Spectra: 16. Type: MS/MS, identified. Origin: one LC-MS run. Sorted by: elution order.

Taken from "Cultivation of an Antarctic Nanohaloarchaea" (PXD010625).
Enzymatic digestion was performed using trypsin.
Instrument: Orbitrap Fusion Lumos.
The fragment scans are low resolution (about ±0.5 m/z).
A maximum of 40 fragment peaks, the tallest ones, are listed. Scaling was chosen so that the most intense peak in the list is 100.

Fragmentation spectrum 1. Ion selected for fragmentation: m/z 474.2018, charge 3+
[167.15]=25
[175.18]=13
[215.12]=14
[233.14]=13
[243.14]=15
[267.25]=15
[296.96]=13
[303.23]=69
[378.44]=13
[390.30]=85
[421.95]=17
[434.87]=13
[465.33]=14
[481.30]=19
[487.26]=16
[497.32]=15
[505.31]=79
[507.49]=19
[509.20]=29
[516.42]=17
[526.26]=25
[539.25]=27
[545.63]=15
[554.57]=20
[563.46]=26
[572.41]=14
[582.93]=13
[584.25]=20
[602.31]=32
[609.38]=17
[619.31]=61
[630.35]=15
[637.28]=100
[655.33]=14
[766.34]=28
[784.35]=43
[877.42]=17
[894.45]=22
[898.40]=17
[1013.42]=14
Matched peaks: 175.18: y1 +R, 303.23: y3 +GA, 390.30: y4 +S, 505.31: y5 +D, 619.31: y6 +N, 766.34: y7 +F, 894.45: y8 +Q, 655.33: b5, 487.26: y5-H2O, 602.31: y6-NH3, 877.42: y8-NH3, 243.14: b2-H2O, 509.20: b4-H2O, 784.35: b6-H2O, 898.40: b7-H2O, 233.14: a2, 516.42: y9^2+ or b8^2+, 637.28: b5-H2O or y11-H2O^2+
Shortlist:
  EMEHQFNDSGAR (99%)

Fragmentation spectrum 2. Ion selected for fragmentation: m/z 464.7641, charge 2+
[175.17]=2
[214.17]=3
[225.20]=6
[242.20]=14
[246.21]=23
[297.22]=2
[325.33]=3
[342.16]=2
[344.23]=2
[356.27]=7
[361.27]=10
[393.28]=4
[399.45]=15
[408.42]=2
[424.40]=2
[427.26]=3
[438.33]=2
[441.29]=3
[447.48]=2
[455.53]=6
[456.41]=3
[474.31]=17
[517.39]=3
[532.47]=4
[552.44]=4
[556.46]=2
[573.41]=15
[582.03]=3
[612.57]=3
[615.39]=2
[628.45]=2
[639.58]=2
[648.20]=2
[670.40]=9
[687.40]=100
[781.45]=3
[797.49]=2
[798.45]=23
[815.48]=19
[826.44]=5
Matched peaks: 175.17: y1 +R, 246.21: y2 +A, 361.27: y3 +D, 474.31: y4 +I, 573.41: y5 +V, 687.40: y6 +N, 815.48: y7 +Q, 408.42: y7^2+, 242.20: b2 +IQ, 356.27: b3 +N, 344.23: y3-NH3, 556.46: y5-NH3, 670.40: y6-NH3, 797.49: y7-H2O, 798.45: y7-NH3, 399.45: y7-H2O^2+, 225.20: b2-NH3, 438.33: b4-NH3, 214.17: a2
Shortlist:
  IQNVIDAR (99%)

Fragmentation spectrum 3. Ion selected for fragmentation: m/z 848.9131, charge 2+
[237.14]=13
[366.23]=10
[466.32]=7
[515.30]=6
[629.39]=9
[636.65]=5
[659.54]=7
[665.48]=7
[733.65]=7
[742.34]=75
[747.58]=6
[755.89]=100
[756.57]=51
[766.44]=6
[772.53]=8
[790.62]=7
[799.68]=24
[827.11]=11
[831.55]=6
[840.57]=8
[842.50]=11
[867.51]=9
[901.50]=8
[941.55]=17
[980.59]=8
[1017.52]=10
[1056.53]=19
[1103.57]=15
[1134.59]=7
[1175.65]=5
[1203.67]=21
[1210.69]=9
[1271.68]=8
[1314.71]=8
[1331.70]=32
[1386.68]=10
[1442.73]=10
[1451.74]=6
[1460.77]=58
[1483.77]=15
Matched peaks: 629.39: y5, 842.50: y7 +NV, 941.55: y8 +V, 1056.53: y9 +D, 1203.67: y10 +F, 1331.70: y11 +Q, 1460.77: y12 +E, 799.68: y13^2+ +H, 237.14: b2 +VH, 366.23: b3 +E, 756.57: b6 +QFD, 1314.71: y11-NH3, 1442.73: y12-H2O, 790.62: y13-H2O^2+, 1271.68: b11-NH3
Shortlist:
  VHEQFDVNVYGPHR (99%)

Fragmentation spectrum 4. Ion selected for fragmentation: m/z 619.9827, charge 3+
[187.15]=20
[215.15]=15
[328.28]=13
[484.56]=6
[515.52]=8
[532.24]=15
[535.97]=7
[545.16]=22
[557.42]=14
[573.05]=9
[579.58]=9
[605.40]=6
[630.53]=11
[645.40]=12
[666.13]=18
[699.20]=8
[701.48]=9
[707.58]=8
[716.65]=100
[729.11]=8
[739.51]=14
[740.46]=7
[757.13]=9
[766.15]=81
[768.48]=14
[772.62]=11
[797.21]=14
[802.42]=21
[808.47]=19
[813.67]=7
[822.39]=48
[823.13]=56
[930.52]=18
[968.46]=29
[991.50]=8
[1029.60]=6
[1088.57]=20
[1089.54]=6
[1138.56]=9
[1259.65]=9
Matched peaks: 701.48: y5, 802.42: y6 +T, 930.52: y7 +K, 1029.60: y8 +V, 515.52: y8^2+, 573.05: y9^2+ +D, 1259.65: y10 +D, 630.53: y10^2+, 666.13: y11^2+ +A, 716.65: y12^2+ +T, 766.15: y13^2+ +V, 822.39: y14^2+ +L, 215.15: b2 +DV, 328.28: b3 +L, 579.58: b11^2+, 707.58: y12-H2O^2+, 757.13: y13-H2O^2+, 813.67: y14-H2O^2+, 187.15: a2
Shortlist:
  DVLVTADDVKTYEHPR (99%)

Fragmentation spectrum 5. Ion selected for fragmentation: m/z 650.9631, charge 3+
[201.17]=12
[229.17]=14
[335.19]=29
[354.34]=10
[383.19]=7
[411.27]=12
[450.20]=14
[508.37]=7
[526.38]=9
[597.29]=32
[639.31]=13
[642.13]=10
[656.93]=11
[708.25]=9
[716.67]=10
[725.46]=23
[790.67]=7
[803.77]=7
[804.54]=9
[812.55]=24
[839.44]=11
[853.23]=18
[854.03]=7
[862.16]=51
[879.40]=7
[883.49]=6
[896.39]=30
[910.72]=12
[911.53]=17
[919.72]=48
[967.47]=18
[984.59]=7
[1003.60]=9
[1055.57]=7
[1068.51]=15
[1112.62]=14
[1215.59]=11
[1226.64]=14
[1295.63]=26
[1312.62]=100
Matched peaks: 335.19: y2 +C[+57.0215]R, 450.20: y3 +D, 597.29: y4 +F, 839.44: y6 +NQ, 896.39: y7 +G, 967.47: y8 +A, 1068.51: y9 +T, 1215.59: y10 +F, 1312.62: y11 +P, 656.93: y11^2+, 812.55: y14^2+ +SSH, 862.16: y15^2+ +V, 919.72: y16^2+ +D, 229.17: b2 +LD, 639.31: b6, 883.49: b8 +PF, 984.59: b9 +T, 1055.57: b10 +A, 1112.62: b11 +G, 1226.64: b12 +N, 708.25: y5-NH3, 879.40: y7-NH3, 1295.63: y11-NH3, 201.17: a2, 725.46: y12^2+ or y5
Shortlist:
  LDVSSHPFTAGNQFDC[+57.0215]R (99%)

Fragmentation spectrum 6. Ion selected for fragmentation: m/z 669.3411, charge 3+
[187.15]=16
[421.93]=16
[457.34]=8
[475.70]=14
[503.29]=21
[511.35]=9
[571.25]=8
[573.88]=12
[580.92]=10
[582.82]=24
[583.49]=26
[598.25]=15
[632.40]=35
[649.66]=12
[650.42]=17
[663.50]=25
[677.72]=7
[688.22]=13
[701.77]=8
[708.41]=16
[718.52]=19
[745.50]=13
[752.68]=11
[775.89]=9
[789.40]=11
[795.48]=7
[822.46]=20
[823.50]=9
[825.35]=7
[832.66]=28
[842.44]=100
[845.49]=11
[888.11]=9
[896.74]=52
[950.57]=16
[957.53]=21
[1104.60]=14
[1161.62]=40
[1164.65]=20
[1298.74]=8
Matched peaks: 503.29: y5, 632.40: y6 +E, 745.50: y7 +L, 842.44: y8 +P, 957.53: y9 +D, 1104.60: y10 +F, 1161.62: y11 +G, 1298.74: y12 +H, 718.52: y13^2+ +H, 775.89: y14^2+ +D, 832.66: y15^2+ +L, 896.74: y16^2+ +K, 598.25: y16^3+, 708.41: b6, 845.49: b7 +H, 1164.65: b10 +GFD, 582.82: b10^2+, 688.22: b12^2+ +PL, 752.68: b13^2+ +E, 825.35: y8-NH3, 573.88: b10-H2O^2+, 187.15: a2, 663.50: parent-H2O^3+
Shortlist:
  TLKLDHHGFDPLEAAGER (99%)

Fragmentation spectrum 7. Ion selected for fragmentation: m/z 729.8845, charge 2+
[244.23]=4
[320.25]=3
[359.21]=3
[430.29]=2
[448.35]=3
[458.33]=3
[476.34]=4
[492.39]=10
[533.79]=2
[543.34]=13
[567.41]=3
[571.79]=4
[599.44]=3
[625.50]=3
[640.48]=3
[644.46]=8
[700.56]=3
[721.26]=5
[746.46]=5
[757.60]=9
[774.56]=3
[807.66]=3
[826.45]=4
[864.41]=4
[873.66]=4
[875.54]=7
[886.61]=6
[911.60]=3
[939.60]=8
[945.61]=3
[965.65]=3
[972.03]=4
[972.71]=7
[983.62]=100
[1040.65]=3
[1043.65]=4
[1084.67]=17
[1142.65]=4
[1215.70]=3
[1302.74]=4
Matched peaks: 543.34: y5, 644.46: y6 +T, 757.60: y7 +L, 886.61: y8 +E, 983.62: y9 +P, 492.39: y9^2+, 1084.67: y10 +T, 1215.70: y11 +M, 1302.74: y12 +S, 244.23: b3 +GVS, 476.34: b5 +MT, 965.65: y9-H2O, 599.44: y11-H2O^2+, 458.33: b5-H2O, 448.35: a5
Shortlist:
  GVSMTPELTPTVAR (99%)

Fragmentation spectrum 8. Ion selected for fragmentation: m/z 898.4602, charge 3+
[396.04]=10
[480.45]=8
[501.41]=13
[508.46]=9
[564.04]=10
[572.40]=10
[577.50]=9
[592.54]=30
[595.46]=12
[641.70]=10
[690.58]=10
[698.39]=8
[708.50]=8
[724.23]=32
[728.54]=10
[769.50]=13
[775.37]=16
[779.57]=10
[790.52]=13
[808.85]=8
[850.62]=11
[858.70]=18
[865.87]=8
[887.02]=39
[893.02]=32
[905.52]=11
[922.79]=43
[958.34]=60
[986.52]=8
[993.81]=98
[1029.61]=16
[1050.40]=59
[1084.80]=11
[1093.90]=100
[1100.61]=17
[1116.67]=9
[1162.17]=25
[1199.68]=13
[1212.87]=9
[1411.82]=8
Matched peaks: 790.52: y6, 396.04: y6^2+, 905.52: y7 +D, 858.70: y15^2+, 887.02: y16^2+ +G, 922.79: y17^2+ +A, 958.34: y18^2+ +A, 993.81: y19^2+ +A, 1050.40: y20^2+ +I, 1093.90: y21^2+ +S, 1162.17: y22^2+ +H, 775.37: y22^3+, 1212.87: y23^2+ +T, 808.85: y23^3+, 865.87: y25^3+ +GL, 508.46: b5, 595.46: b6 +S, 708.50: b7 +I, 779.57: b8 +A, 850.62: b9 +A, 1116.67: y9-NH3, 1084.80: y21-H2O^2+, 690.58: b7-H2O, 480.45: a5, 577.50: y4 or b6-H2O, 724.23: y12^2+ or b16^2+
Shortlist:
  VGLTHSIAAAGPGDTVLLDDGRIEC[+57.0215]R (99%)

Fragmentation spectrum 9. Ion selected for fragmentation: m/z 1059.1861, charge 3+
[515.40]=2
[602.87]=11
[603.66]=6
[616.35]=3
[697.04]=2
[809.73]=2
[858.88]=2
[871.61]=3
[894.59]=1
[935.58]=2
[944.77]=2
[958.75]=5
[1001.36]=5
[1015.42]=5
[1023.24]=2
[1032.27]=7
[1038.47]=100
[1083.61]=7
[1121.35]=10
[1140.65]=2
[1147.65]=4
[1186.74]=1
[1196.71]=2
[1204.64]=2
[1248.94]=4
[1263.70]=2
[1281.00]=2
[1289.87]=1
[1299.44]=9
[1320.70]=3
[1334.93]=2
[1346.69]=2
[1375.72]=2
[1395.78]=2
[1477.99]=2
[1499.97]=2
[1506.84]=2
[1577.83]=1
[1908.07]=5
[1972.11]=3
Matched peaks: 935.58: y8, 1147.65: y10 +PD, 1972.11: y19, 1281.00: y24^2+, 616.35: b6, 871.61: b8 +RV, 1204.64: b11 +FAD, 602.87: b11^2+, 958.75: b19^2+, 1015.42: b20^2+ +I, 1121.35: b22^2+ +PD, 1299.44: b25^2+ +QLD
Shortlist:
  RASEGDRVFADTSPGAVAQIPDQLDVTGM[+15.9949]R (90%)

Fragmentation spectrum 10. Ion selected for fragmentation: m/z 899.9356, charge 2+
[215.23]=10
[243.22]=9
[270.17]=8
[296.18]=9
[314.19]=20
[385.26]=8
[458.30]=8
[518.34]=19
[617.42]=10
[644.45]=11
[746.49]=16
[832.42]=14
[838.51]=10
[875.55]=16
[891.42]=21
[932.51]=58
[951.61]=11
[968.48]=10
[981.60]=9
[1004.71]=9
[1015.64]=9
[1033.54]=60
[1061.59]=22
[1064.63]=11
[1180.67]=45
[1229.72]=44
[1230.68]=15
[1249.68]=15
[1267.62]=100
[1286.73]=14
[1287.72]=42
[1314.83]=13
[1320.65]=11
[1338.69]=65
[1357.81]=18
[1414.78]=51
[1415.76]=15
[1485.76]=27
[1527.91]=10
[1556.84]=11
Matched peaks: 518.34: y6, 617.42: y7 +V, 746.49: y8 +E, 875.55: y9 +E, 932.51: y10 +G, 1033.54: y11 +T, 1180.67: y12 +F, 1267.62: y13 +S, 1338.69: y14 +A, 1485.76: y15 +F, 1556.84: y16 +A, 243.22: b2 +EL, 314.19: b3 +A, 1015.64: y11-H2O, 1249.68: y13-H2O, 296.18: b3-H2O, 215.23: a2, 1320.65: b13-H2O or y14-H2O
Shortlist:
  ELAFASFTGEEVGGTGAR (99%)

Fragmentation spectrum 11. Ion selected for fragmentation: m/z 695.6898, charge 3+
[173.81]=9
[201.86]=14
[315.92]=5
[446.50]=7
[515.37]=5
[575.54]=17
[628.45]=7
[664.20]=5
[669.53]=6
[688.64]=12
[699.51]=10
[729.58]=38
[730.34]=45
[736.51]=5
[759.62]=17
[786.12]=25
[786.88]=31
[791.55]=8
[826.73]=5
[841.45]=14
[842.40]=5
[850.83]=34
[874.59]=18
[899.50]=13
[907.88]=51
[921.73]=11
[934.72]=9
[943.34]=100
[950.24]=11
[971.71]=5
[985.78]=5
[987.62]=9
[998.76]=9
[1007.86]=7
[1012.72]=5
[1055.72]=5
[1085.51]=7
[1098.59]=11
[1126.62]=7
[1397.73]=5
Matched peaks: 446.50: y4, 575.54: y5 +E, 688.64: y6 +L, 759.62: y7 +A, 874.59: y8 +D, 987.62: y9 +I, 729.58: y14^2+, 786.12: y15^2+ +I, 907.88: y17^2+ +DQ, 943.34: y18^2+ +A, 1007.86: y19^2+ +E, 515.37: b5, 628.45: b6 +I, 1098.59: b11, 664.20: b13^2+ +ID, 1397.73: b14 +A, 998.76: y19-H2O^2+, 699.51: b7 or b14^2+, 841.45: y16-H2O^2+ or y16-NH3^2+
Shortlist:
  AEADQIAGRADIDALESLAR (99%)

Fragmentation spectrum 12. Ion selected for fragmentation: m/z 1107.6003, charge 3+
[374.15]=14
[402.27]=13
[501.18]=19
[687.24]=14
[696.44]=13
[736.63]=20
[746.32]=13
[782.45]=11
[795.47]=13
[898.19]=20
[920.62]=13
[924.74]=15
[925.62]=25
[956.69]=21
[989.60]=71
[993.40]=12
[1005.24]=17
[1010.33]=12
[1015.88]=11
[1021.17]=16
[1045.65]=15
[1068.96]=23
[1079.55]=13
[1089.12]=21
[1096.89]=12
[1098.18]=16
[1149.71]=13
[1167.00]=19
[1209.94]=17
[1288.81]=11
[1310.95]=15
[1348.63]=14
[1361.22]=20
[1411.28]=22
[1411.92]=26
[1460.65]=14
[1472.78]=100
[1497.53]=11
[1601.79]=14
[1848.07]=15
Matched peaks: 989.60: y9, 1288.81: y12 +GEI, 1472.78: y14 +PS, 1601.79: y15 +E, 1310.95: y24^2+, 1361.22: y25^2+ +T, 1411.28: y26^2+ +V, 1460.65: y27^2+ +V, 402.27: b5, 501.18: b6 +V, 1045.65: b21^2+, 1167.00: b23^2+ +EI, 782.45: b9-H2O, 374.15: a5
Shortlist:
  SGDAAVVTVRPQKPLSIEPSGEIPELGSFAIR (90%)

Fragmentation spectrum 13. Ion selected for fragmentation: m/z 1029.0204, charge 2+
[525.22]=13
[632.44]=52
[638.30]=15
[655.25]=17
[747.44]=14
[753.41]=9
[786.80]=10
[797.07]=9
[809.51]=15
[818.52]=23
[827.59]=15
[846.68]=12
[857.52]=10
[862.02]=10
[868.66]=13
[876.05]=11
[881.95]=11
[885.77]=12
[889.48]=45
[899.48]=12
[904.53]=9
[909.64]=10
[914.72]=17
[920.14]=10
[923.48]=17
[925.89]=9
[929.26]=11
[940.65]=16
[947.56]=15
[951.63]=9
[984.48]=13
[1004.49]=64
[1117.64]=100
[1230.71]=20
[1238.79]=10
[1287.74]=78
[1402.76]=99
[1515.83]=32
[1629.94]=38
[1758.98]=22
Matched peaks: 632.44: y6, 747.44: y7 +D, 818.52: y8 +A, 889.48: y9 +A, 1004.49: y10 +D, 1117.64: y11 +I, 1230.71: y12 +I, 1287.74: y13 +G, 1402.76: y14 +D, 1515.83: y15 +L, 1629.94: y16 +N, 1758.98: y17 +E, 827.59: b9, 940.65: b10 +I, 525.22: b6-NH3, 638.30: b7-NH3, 753.41: b8-NH3, 809.51: b9-H2O, 923.48: b10-NH3
Shortlist:
  AGAVENLDGIIDAADGVMVAR (99%)

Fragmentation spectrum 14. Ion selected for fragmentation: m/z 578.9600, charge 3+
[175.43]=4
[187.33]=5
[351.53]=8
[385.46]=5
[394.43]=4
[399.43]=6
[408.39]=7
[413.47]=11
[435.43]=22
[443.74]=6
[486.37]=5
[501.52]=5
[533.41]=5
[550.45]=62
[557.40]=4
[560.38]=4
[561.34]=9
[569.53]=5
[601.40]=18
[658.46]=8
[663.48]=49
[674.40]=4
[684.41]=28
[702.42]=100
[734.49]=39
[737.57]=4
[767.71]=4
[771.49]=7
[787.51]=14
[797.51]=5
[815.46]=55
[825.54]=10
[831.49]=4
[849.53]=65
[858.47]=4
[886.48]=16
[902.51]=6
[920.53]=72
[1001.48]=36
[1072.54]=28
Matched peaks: 435.43: y3 +FLR, 550.45: y4 +D, 663.48: y5 +I, 734.49: y6 +A, 849.53: y7 +D, 920.53: y8 +A, 486.37: b4, 601.40: b5 +D, 702.42: b6 +T, 815.46: b7 +I, 408.39: b7^2+, 886.48: b8 +A, 443.74: b8^2+, 1001.48: b9 +D, 501.52: b9^2+, 1072.54: b10 +A, 533.41: y4-NH3, 831.49: y7-H2O, 902.51: y8-H2O, 684.41: b6-H2O, 797.51: b7-H2O, 399.43: b7-H2O^2+, 787.51: a7
Shortlist:
  DRVDDTIADAIDFLR (99%)

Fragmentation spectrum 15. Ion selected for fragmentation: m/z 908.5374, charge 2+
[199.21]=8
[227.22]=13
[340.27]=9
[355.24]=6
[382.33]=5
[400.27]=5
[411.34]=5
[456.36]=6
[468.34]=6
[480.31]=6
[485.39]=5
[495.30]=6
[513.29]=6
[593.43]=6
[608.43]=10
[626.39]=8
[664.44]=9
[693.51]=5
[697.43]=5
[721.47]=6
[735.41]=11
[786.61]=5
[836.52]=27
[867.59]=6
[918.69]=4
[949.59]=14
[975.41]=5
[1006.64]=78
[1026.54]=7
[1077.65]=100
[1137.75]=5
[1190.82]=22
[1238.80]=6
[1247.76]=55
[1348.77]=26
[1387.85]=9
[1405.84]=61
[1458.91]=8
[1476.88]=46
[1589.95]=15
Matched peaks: 480.31: y4, 593.43: y5 +I, 664.44: y6 +A, 735.41: y7 +A, 836.52: y8 +T, 949.59: y9 +L, 1006.64: y10 +G, 1077.65: y11 +A, 1190.82: y12 +I, 1247.76: y13 +G, 1348.77: y14 +T, 1405.84: y15 +G, 1476.88: y16 +A, 1589.95: y17 +I, 227.22: b2 +LI, 340.27: b3 +I, 411.34: b4 +A, 468.34: b5 +G, 626.39: b7 +TG, 867.59: b10 +IAG, 1387.85: y15-H2O, 1458.91: y16-H2O, 786.61: y17-H2O^2+, 608.43: b7-H2O, 721.47: b8-H2O, 199.21: a2
Shortlist:
  LIIAGTGIAGLTAAIYAAR (99%)

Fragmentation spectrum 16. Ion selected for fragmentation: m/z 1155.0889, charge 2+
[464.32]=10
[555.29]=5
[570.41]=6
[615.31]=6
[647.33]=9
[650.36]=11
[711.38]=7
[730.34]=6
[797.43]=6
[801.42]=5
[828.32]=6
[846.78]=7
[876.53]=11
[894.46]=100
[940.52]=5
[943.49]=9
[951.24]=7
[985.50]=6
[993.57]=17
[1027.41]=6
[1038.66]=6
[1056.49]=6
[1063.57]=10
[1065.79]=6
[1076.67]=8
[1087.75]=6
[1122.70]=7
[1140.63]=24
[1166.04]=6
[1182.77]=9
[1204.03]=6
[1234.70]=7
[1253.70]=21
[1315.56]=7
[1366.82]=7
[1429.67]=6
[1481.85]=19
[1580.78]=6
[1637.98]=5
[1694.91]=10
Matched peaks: 464.32: y4, 650.36: y5 +W, 797.43: y6 +F, 894.46: y7 +P, 993.57: y8 +V, 1140.63: y9 +F, 1253.70: y10 +I, 1366.82: y11 +I, 1481.85: y12 +D, 1580.78: y13 +V, 1637.98: y14 +G, 1694.91: y15 +G, 615.31: b6, 828.32: b9 +GGV, 943.49: b10 +D, 1056.49: b11 +I, 876.53: y7-H2O, 1122.70: y9-H2O, 711.38: b8-H2O, 1038.66: b11-H2O
Shortlist:
  IAATEEGGVDIIFVPFWTDTK (99%)